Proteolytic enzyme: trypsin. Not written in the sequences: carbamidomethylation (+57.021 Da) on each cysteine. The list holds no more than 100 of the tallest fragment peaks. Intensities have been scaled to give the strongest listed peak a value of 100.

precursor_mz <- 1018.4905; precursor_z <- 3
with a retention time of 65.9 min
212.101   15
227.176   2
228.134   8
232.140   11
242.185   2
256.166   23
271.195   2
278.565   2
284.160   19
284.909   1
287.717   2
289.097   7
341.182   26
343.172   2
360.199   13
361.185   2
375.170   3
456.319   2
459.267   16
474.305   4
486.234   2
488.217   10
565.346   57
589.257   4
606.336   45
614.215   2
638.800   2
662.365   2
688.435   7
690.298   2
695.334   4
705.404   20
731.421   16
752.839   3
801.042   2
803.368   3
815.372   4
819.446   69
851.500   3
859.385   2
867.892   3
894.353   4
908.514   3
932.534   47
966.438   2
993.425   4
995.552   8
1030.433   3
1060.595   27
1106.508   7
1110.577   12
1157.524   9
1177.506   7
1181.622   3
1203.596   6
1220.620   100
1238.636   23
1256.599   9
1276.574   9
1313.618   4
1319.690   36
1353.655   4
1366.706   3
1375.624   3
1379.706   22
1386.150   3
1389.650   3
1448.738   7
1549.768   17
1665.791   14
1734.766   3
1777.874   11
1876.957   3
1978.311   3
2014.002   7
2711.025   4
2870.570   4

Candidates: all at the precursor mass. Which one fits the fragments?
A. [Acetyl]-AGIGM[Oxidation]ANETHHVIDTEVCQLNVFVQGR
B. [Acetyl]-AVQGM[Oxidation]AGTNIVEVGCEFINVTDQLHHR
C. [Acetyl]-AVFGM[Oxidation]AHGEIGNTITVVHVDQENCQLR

The answer is A. b and y ions matched in the spectrum: 26 for A, 2 for B and 0 for C.

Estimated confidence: very strong
Marked peaks: 232.140 y2; 360.199 y3; 459.267 y4; 606.336 y5; 705.404 y6; 819.446 y7; 932.534 y8; 1060.595 y9; 1220.620 y10; 1319.690 y11; 1448.738 y12; 1549.768 y13; 1876.957 y16; 2014.002 y17; 284.160 b3; 341.182 b4; 488.217 b5; 1177.506 b11; 589.257 b11²⁺; 1276.574 b12; 1389.650 b13; 695.334 b13²⁺; 752.839 b14²⁺; 803.368 b15²⁺; 1734.766 b16; 867.892 b16²⁺; 343.172 y3-NH3; 1203.596 y10-NH3; 859.385 b16-NH3²⁺; 256.166 a3; 228.134 internal-LN; 289.097 internal-CQ; 361.185 internal-NVF; 375.170 internal-GIGM[Oxidation]
Probably co-isolated: LLCLFDHEEVGSTSTQGADSGYTLSVIR, charge 3, m/z 1019.16; its peaks: 227.176 b2; 474.305 y4; 688.435 y6; 851.500 y7; 908.514 y8; 995.552 y9; 1110.577 y10; 1157.524 b9; 1181.622 y11; 1238.636 y12; 1256.599 b10; 1313.618 b11